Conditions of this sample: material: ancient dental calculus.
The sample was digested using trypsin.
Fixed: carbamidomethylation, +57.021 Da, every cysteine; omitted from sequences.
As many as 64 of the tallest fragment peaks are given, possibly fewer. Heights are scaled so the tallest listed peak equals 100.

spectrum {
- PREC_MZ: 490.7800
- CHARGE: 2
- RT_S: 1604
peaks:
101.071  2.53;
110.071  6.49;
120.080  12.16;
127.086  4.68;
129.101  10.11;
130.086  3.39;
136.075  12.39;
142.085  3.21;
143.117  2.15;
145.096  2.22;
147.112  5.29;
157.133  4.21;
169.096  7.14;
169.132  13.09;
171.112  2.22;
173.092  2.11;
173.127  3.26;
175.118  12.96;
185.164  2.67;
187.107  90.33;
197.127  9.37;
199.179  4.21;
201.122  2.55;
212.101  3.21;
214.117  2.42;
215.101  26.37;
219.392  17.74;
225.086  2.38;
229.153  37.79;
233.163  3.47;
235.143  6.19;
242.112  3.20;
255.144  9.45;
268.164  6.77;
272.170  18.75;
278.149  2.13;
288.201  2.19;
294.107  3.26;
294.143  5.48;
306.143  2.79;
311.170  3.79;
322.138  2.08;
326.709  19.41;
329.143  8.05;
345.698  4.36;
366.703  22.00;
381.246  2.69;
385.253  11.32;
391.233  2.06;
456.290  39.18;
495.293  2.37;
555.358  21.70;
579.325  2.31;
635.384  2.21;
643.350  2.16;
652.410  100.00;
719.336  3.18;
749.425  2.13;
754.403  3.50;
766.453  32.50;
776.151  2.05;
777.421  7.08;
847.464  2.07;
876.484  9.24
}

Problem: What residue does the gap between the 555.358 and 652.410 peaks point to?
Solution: The observed gap, 97.052, agrees with the residue mass of proline (P), 97.053.

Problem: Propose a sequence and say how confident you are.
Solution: N(deam)VNPVALPR - 98%

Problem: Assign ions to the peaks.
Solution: int. VA-CO (143.12), int. PV-CO (169.13), int. VA (171.11), y1 (175.12), a2 (187.11), int. PV (197.13), int. NP (212.10), int. VN (214.12), b2 (215.10), y2-NH3 (255.14), int. PVA (268.16), y2 (272.17), int. VNP (311.17), y6 2+ (326.71), b3 (329.14), int. PVAL (381.25), y3 (385.25), y4 (456.29), y5 (555.36), y6-NH3 (635.38), y6 (652.41), y7-NH3 (749.43), y7 (766.45)

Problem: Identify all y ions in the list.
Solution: y1, y2, y3, y4, y5, y6 and y7.

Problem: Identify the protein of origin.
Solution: Cathepsin G (CTSG, P08311), residues 123 to 131.

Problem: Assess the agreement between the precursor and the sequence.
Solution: With a calculated m/z of 490.7798, the error comes to +0.4 ppm.

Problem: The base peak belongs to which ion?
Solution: The ion observed at m/z 652.410 is y6. It represents the last 6 residues (PVALPR), charge 1+.